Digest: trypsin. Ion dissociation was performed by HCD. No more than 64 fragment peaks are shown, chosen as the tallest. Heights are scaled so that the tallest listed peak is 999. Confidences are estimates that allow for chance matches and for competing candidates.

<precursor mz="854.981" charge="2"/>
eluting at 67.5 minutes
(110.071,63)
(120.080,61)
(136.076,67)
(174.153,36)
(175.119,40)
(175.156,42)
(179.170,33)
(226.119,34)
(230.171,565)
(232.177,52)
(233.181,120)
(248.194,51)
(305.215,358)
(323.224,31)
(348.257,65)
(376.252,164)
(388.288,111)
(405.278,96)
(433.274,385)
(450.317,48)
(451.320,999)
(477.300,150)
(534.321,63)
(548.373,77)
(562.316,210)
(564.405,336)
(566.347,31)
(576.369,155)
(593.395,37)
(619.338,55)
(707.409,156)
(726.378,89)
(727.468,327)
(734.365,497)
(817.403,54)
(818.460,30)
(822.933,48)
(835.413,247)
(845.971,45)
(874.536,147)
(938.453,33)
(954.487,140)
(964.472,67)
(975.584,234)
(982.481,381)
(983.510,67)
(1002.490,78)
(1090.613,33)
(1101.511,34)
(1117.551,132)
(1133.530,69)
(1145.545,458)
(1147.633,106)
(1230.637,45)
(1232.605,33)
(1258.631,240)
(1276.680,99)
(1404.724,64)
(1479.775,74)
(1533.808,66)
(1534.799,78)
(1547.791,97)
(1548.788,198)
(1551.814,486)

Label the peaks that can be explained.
{"451.320": "y1", "564.405": "y2", "727.468": "y3", "874.536": "y4", "975.584": "y5", "1090.613": "y6", "1147.633": "y7", "1276.680": "y8", "433.274": "b1", "562.316": "b2", "619.338": "b3", "734.365": "b4", "835.413": "b5", "982.481": "b6", "1145.545": "b7", "1258.631": "b8", "817.403": "b5-H2O", "964.472": "b6-H2O", "405.278": "a1", "534.321": "a2", "954.487": "a6", "1117.551": "a7", "1230.637": "a8", "845.971": "p-H2O(2+)", "120.080": "imm F", "136.076": "imm Y", "305.215": "intact tag"}

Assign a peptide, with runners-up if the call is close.
(+304.21)-QEGDTFYIK(+304.21) 90%

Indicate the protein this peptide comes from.
Cellular retinoic acid-binding protein 2 (CRABP2, P29373, Homo sapiens), residues 46 to 54.

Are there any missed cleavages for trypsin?
Zero missed sites.